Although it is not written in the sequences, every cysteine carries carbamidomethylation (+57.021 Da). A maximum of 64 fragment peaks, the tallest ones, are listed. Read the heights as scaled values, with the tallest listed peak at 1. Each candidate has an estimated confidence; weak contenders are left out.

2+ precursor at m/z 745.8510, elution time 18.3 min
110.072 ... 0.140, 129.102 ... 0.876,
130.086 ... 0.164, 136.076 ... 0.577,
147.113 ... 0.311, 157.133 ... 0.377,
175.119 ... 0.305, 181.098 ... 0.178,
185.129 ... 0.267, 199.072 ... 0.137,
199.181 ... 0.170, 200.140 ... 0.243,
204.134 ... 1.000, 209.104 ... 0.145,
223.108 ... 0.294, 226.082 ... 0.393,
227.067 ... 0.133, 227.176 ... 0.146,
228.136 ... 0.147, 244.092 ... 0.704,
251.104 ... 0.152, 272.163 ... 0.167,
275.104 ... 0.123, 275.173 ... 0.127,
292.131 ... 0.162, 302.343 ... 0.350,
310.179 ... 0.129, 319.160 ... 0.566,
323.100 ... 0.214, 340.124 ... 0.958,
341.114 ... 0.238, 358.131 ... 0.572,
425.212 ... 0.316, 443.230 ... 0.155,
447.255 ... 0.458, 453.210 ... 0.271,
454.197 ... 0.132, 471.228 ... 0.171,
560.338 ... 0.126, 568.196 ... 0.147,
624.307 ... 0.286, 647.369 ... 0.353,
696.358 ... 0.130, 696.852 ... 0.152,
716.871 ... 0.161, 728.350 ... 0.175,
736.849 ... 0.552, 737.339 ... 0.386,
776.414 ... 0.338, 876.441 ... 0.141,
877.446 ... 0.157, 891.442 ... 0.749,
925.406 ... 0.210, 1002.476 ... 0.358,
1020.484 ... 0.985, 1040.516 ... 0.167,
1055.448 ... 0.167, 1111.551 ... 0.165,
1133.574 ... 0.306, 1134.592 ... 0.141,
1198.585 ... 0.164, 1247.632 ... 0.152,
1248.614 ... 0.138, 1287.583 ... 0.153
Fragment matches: 147.113 y1; 204.134 y2; 319.160 y3; 447.255 y4; 560.338 y5; 647.369 y6; 776.414 y7; 891.442 y8; 1020.484 y9; 1133.574 y10; 624.307 y11++; 244.092 b2; 358.131 b3; 1287.583 b11; 129.102 y1-H2O; 130.086 y1-NH3; 1002.476 y9-H2O; 226.082 b2-H2O; 227.067 b2-NH3; 340.124 b3-H2O; 341.114 b3-NH3; 453.210 b4-H2O; 454.197 b4-NH3; 736.849 prec-H2O++; 737.339 prec-NH3++; 200.140 internal NL-CO; 228.136 internal NL
What it could be: {"ENNLEDESLKDGK": 0.70, "ENNLEDESIKDGK": 0.30}
Mass alone cannot separate the I and L versions.
Neutral mass: 1489.687 Da

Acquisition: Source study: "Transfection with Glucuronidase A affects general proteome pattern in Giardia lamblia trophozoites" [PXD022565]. Source organism: Giardia duodenalis assemblage B. The sample: strain: WBC6; material: trophozoites; genotype: wild type (untransfected); medium: modified TYI-S-33. The protein sample was treated with trypsin for digestion. Peptides were fragmented with HCD and the spectra were recorded on Q Exactive HF.